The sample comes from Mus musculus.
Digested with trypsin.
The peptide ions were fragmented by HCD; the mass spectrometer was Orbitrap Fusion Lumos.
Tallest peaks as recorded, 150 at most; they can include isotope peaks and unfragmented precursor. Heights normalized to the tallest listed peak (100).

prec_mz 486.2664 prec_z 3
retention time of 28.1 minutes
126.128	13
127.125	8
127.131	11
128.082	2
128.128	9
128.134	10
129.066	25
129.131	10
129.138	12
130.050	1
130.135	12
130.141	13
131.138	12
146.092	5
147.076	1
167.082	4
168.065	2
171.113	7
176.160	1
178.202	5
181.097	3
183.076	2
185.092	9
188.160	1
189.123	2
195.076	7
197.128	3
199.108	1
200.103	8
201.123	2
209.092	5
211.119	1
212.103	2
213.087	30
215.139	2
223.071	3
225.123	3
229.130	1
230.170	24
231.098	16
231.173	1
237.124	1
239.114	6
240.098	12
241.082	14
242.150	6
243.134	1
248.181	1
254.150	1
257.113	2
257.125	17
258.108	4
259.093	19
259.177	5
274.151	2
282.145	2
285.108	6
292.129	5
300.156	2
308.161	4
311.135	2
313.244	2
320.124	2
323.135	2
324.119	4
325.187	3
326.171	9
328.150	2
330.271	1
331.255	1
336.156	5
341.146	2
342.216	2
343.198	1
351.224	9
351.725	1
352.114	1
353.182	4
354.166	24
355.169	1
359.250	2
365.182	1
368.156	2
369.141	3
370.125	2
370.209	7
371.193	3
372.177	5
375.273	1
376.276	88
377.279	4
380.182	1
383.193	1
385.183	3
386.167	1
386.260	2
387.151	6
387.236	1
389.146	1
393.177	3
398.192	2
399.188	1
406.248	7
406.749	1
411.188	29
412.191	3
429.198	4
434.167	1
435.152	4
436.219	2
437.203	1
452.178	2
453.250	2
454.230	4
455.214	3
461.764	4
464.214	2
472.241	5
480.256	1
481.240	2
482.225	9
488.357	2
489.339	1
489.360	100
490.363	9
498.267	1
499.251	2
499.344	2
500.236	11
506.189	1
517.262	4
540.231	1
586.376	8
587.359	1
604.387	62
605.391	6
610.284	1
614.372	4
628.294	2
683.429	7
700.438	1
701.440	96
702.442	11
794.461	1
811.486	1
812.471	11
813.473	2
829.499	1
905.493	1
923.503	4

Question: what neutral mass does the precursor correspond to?
The m/z less the proton mass (1.00728), all multiplied by 3, is 1455.777 Da.

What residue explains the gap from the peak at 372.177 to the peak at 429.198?
They sit 57.021 apart, and that matches glycine (G) (residue mass 57.021).

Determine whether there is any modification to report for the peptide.
Yep: a TMT 6/10/11-plex tag on K11.

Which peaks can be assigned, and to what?
- y2, 489.360
- y4, 701.440
- y1, 376.276
- y3, 604.387
- internal PD, 213.087
- b4-H2O, 411.188
- internal GA, 129.066
- tag ion, 230.170
- b3-H2O, 354.166
- b2, 259.093
- internal QQ, 257.125
- a2, 231.098
- b2-H2O, 241.082
- reporter, 126.128
- reporter, 130.141
- reporter, 130.135
- reporter, 131.138
- reporter, 129.138
- y5-NH3, 812.471
- y4 iso1, 702.442
- reporter, 127.131
- b5, 500.236
- reporter, 128.134
- reporter, 129.131
- y2 iso1, 490.363
- b5-H2O, 482.225
- internal PD-CO, 185.092
- reporter, 128.128
- y4 2+, 351.224
- internal PDL, 326.171
- reporter, 127.125
- y3-H2O, 586.376
- internal AQ, 200.103
- y5-H2O 2+, 406.248
- internal LG, 171.113
- y4-H2O, 683.429
- internal LGAQ, 370.209
- y3 iso1, 605.391
- internal LGA, 242.150
- a5, 472.241
- b3, 372.177
- b4, 429.198
- internal QPDL, 454.230
- y1 iso1, 377.279
- internal ELGA, 371.193
- internal EL-H2O, 225.123
- b4-H2O iso1, 412.191
- internal GAQQ, 385.183
- y4-H2O 2+, 342.216
- internal ELG, 300.156
- internal ELG-H2O, 282.145
- y1-NH3, 359.250
- b6, 628.294
- internal QPD, 341.146
- internal EL-CO, 215.139
- y5-NH3 iso1, 813.473
- y4 2+ iso1, 351.725
- b3-H2O iso1, 355.169
- b6-H2O, 610.284
- y5-H2O, 811.486
- y5, 829.499
- internal EL, 243.134
- y3-NH3, 587.359
- internal QQ-CO, 229.130
- tag ion iso1, 231.173
- y5-H2O 2+ iso1, 406.749

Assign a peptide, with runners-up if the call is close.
{"EELGAQQPDLK(+229.16)": "99%"}

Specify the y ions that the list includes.
y1, y2, y3, y4 and y5.

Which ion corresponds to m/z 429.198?
m/z 429.198 corresponds to b4, i.e. the first 4 residues (EELG), charge 1+.